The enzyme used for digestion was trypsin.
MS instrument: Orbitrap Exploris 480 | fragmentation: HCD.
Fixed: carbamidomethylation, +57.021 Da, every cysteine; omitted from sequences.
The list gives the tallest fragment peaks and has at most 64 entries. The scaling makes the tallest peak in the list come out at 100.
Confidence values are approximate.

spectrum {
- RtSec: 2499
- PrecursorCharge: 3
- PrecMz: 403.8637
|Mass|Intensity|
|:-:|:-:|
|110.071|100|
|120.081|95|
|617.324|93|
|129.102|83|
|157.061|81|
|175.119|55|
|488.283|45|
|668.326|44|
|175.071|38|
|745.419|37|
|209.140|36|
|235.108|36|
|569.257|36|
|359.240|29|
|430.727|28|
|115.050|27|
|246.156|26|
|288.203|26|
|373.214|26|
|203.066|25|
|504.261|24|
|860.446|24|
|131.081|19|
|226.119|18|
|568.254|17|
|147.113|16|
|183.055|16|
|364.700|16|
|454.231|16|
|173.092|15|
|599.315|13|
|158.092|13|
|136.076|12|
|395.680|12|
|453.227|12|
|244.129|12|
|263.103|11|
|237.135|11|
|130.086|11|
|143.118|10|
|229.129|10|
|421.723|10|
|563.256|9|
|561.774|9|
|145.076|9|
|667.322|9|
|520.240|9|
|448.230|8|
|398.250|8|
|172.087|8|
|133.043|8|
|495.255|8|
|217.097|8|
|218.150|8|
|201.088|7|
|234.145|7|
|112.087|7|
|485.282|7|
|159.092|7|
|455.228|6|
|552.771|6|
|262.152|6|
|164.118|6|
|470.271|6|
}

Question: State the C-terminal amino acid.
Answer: Arginine [R].

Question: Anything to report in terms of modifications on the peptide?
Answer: No.

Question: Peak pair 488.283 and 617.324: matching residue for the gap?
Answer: gap=129.041; residue=glutamate (E); residue mass=129.043

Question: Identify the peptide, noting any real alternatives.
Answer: SDFDKEEIAR (prob. 0.99)

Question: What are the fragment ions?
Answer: 175.12 is y1 | 246.16 is y2 | 359.24 is y3 | 488.28 is y4 | 617.32 is y5 | 745.42 is y6 | 373.21 is y6²⁺ | 860.45 is y7 | 430.73 is y7²⁺ | 504.26 is y8²⁺ | 561.77 is y9²⁺ | 203.07 is b2 | 158.09 is y1-NH3 | 229.13 is y2-NH3 | 470.27 is y4-H2O | 599.32 is y5-H2O | 364.70 is y6-NH3²⁺ | 421.72 is y7-H2O²⁺ | 495.26 is y8-H2O²⁺ | 552.77 is y9-H2O²⁺ | 175.07 is a2 | 235.11 is int(DF-CO) | 244.13 is int(DK) | 263.10 is int(DF) | 520.24 is int(FDKE) | 112.09 is imm. R-NH3 | 120.08 is imm. F

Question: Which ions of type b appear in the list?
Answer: b2.

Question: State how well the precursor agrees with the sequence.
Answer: The computed m/z is 403.8631; the error is therefore +1.6 ppm.

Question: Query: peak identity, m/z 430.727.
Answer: That's y7²⁺ at m/z 430.727, in other words the last 7 residues (DKEEIAR), charge 2+.

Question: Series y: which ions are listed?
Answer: y1, y2, y3, y4, y5, y6, y7, y8 and y9.